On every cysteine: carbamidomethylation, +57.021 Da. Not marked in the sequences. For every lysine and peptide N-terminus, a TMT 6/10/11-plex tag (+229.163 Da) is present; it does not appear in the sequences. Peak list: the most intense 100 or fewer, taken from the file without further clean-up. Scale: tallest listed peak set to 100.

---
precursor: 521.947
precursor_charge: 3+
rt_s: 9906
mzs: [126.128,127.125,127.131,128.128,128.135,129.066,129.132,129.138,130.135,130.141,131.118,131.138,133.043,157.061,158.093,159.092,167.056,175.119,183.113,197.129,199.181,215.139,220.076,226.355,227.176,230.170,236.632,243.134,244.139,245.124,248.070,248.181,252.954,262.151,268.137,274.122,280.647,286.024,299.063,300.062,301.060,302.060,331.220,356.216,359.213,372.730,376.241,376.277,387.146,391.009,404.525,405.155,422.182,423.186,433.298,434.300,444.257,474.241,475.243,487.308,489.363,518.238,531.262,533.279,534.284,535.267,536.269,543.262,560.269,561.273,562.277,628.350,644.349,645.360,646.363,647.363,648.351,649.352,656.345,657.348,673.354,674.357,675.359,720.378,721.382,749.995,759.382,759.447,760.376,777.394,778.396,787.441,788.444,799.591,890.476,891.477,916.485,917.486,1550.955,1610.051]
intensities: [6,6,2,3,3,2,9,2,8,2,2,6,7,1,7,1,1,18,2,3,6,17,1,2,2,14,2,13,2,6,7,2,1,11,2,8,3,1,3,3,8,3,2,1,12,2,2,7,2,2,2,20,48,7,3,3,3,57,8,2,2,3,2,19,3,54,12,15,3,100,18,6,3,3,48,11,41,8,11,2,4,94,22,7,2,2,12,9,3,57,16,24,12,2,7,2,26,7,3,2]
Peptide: EDSLIEIICSR - near certain
Chemical formula: C63[13C]4H115N16[15N]O23S | Calculated monoisotopic mass: 1562.8177 Da | Matched intensity: 90% | Bond coverage: 10 of 10 | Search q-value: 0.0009 | Precursor neutral mass: 1562.819 Da | Specificity: one end was not made by the enzyme | Residues whose order the peaks leave open: none
Peak assignments: 561.27 (b3), 674.36 (b4), 474.24 (b2), 777.39 (y6), 535.27 (y4), 422.18 (y3), 646.36 (a4), 648.35 (y5), 916.49 (b6), 787.44 (b5), 675.36 (b4 iso1), 405.16 (y3-NH3), 533.28 (a3), 562.28 (b3 iso1), 175.12 (y1), 215.14 (internal-IE-CO), 778.40 (y6 iso1), 543.26 (b3-H2O), 230.17 (whole tag), 243.13 (internal-IE), 536.27 (y4 iso1), 788.44 (b5 iso1), 759.38 (y6-H2O), 359.21 (b1), 262.15 (y2), 656.35 (b4-H2O), 647.36 (a4 iso1), 129.13 (reporter ion), 759.45 (a5), 649.35 (y5 iso1), 475.24 (b2 iso1), 274.12 (internal-IC), 130.14 (reporter ion), 248.07 (internal-CS), 158.09 (y1-NH3), 133.04 (imm C(cam)), 890.48 (y7), 423.19 (y3 iso1), 917.49 (b6 iso1), 245.12 (y2-NH3), 126.13 (reporter ion), 127.13 (reporter ion), 131.14 (reporter ion), 199.18 (internal-LI-CO), 518.24 (y4-NH3), 128.13 (reporter ion), 534.28 (a3 iso1), 128.14 (reporter ion), 127.13 (reporter ion), 891.48 (y7 iso1), 657.35 (b4-H2O iso1), 268.14 (y4++), 129.14 (reporter ion), 130.14 (reporter ion), 227.18 (internal-LI), 244.14 (y2-H2O), 331.22 (a1), 220.08 (internal-CS-CO), 356.22 (internal-LIE)

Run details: This sample is of Homo sapiens origin. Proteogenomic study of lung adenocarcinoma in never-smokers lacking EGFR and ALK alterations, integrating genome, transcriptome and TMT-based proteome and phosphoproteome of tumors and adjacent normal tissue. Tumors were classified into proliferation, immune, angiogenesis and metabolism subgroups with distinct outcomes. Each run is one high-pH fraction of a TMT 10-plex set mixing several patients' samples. Sample conditions: material: lung tissue; clinical group: never-smoker lung adenocarcinoma without EGFR or ALK alteration; extract: tryptic peptides, high-pH reversed-phase fraction, global proteome; fraction: 8. Enzymatic digestion was performed using trypsin. The measurements used Q Exactive as the mass spectrometer and HCD for fragmentation.